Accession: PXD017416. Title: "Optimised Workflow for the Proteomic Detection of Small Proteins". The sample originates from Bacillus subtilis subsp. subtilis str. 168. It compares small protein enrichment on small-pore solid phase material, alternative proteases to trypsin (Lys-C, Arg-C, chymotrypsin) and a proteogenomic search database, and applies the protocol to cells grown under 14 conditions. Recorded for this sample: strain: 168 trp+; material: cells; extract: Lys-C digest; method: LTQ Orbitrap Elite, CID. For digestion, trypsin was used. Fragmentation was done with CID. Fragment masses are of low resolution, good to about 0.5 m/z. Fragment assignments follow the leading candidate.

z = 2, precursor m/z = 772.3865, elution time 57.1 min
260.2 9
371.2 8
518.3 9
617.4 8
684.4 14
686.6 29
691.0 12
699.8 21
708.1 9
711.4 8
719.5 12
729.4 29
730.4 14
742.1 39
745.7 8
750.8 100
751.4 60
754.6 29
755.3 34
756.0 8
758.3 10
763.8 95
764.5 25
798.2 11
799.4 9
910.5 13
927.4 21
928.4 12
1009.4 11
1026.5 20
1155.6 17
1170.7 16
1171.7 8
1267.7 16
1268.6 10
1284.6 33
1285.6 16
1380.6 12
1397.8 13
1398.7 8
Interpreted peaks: parent-H2O++ = 763.8; b10+ = 1284.6; y11++ = 686.6; y6-NH3+ = 729.4; b7+ = 927.4; b8+ = 1026.5; b9+ = 1155.6; b10-NH3+ = 1267.7; b10+ M+1 = 1285.6; b5+ = 684.4; y6-NH3+ M+1 = 730.4; b11+ = 1397.8; b7-NH3+ = 910.5; b11-NH3+ = 1380.6; b7+ M+1 = 928.4; b8-NH3+ = 1009.4; b10-NH3+ M+1 = 1268.6; y4+ = 518.3; y2+ = 260.2; y5+ = 617.4; y3-H2O+ = 371.2; b11+ M+1 = 1398.7
Candidate sequences:
1) [Carbamyl]-ERQNLNEVEELK	70%
2) something unlisted	30%